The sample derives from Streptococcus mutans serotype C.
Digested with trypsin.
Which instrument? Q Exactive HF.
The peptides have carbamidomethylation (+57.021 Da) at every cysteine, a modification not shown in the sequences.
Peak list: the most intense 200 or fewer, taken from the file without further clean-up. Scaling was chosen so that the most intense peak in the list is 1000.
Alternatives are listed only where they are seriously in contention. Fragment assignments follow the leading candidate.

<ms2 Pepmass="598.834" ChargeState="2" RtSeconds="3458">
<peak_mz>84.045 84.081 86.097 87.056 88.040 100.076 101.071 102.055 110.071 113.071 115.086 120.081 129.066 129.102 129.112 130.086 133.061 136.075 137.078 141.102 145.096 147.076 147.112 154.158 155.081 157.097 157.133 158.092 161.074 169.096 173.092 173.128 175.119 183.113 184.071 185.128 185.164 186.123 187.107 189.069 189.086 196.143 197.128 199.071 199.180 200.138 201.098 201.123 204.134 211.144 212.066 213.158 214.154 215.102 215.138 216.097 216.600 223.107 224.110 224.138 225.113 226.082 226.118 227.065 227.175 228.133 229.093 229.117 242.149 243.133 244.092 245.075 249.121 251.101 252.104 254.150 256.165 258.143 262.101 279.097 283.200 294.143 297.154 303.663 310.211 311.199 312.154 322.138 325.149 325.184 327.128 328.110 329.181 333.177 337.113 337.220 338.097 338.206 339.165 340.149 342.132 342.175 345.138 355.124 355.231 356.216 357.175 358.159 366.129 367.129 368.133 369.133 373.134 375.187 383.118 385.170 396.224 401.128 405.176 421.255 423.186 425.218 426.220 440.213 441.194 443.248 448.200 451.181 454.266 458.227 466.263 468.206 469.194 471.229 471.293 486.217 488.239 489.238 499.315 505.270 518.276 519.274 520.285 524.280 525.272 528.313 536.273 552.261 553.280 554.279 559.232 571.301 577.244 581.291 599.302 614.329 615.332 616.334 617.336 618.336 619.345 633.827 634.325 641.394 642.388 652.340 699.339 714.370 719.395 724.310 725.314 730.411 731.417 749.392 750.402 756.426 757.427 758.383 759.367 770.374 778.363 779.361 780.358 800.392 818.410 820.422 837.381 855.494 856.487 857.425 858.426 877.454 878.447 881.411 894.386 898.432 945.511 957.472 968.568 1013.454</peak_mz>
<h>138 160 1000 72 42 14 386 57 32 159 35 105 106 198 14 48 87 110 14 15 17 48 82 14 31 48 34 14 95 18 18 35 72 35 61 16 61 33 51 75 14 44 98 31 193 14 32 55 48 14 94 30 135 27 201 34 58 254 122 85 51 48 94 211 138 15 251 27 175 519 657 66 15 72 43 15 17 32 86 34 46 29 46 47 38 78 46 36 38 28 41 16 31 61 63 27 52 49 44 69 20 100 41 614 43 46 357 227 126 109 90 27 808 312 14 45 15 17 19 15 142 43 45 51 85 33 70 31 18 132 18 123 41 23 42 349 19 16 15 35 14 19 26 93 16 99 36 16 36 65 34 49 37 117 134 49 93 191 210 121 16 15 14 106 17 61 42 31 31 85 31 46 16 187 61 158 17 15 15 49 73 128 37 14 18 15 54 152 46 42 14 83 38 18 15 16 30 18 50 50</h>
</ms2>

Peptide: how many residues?
Number of residues: 11.

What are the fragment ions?
y1 +K	147.112
y4 +PNL	471.293
y5 +G	528.313
y6 +L	641.394
y7 +D	756.426
y8 +V	855.494
y9 +I	968.568
b2 +NN	229.093
b3 +I	342.175
y1-H2O	129.102
y1-NH3	130.086
y4-NH3	454.266
b2-NH3	212.066
b3-NH3	325.149
b6-NH3	652.340
a1	87.056
a2	201.098
immonium K-NH3	84.081
immonium L/I	86.097
immonium D	88.040
y7 13C	757.427

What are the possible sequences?
NNIVDLGPNLK
How sure: secure, 99%